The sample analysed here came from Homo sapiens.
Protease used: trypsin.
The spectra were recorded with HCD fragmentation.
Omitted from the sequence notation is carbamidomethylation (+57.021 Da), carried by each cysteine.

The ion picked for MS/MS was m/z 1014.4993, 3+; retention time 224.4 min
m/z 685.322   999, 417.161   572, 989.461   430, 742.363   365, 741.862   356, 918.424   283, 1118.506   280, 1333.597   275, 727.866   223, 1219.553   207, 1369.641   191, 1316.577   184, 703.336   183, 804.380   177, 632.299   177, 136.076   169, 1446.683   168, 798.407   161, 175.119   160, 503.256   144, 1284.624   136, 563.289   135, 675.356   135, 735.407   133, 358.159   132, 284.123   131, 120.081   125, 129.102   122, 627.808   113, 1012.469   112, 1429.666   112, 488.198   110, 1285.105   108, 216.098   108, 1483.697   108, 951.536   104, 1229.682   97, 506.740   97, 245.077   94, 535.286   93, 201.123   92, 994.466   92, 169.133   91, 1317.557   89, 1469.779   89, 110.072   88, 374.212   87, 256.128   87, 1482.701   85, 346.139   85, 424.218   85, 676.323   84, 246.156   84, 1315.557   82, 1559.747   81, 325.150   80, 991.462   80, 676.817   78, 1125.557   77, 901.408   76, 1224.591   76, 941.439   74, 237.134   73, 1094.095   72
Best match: VHHSTISSYLEDIILNTEANTAEEQAR (99%)
Modified residues: none; Matched intensity: 67%; Bonds covered: 20 of 26; Precursor neutral mass: 3040.476 Da
Fragment ions:
  685.322 b12^2+
  989.461 y9
  742.363 b13^2+ isotope
  741.862 b13^2+
  918.424 y8
  1118.506 y10
  1333.597 y12
  1219.553 y11
  1369.641 b12
  1316.577 y12-17
  703.336 y6
  804.380 y7
  632.299 y5
  136.076 Imm-Y
  1446.683 y13
  798.407 b14^2+
  175.119 y1
  503.256 y4
  563.289 b10^2+
  675.356 b6
  358.159 internal LED
  627.808 b11^2+
  1429.666 y13-17
  216.098 internal NT
  506.740 b9^2+
  245.077 internal ED
  201.123 internal IS
  994.466 b9-18
  110.072 Imm-H
  374.212 y3
  676.323 b12-18^2+
  246.156 y2
  1559.747 y14
  1125.557 b10
  901.408 y8-17
  237.134 b2